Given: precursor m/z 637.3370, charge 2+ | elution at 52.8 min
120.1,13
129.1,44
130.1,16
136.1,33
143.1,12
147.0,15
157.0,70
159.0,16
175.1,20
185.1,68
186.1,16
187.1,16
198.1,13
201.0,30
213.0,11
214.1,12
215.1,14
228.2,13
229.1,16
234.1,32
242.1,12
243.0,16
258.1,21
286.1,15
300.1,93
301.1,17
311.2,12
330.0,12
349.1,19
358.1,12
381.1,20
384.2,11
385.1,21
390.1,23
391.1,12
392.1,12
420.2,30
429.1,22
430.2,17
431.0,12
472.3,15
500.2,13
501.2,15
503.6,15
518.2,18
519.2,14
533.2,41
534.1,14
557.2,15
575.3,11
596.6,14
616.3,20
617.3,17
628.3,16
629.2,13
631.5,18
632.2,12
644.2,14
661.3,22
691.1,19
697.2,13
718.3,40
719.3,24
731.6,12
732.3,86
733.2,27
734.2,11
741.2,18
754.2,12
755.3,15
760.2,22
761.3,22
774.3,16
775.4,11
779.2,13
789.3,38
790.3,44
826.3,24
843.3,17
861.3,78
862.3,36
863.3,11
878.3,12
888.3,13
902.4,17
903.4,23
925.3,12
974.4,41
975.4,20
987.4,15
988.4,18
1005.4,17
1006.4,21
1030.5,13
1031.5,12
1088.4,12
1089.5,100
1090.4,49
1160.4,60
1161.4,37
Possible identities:
1) IADLEAQLADSK (prob. 0.99)
PTMs: none; Chemical formula: C54H92N14O21; Calculated monoisotopic mass: 1272.6561 Da; Precursor error: +2.6 ppm; Measured neutral mass: 1272.659 Da
Peak annotations: {"129.1": "y1-H2O", "147.0": "y1", "157.0": "a2", "185.1": "b2", "234.1": "y2", "300.1": "b3", "349.1": "y3", "420.2": "y4", "533.2": "y5", "534.1": "y5 iso1", "628.3": "prec-H2O²⁺", "644.2": "y6-NH3", "661.3": "y6", "732.3": "y7", "733.2": "y7 iso1", "741.2": "b7", "843.3": "y8-H2O", "861.3": "y8", "862.3": "y8 iso1", "974.4": "y9", "975.4": "y9 iso1", "1089.5": "y10", "1090.4": "y10 iso1", "1160.4": "y11", "1161.4": "y11 iso1"}

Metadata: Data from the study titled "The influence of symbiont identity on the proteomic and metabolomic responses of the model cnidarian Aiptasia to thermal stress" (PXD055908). Sample source (organism): Exaiptasia diaphana. The sample: material: host tissue fraction (symbionts removed). Digestion protease: trypsin. Acquisition: HCD on Orbitrap Fusion Lumos. Fragments were measured at unit resolution, so match them within 0.5 m/z.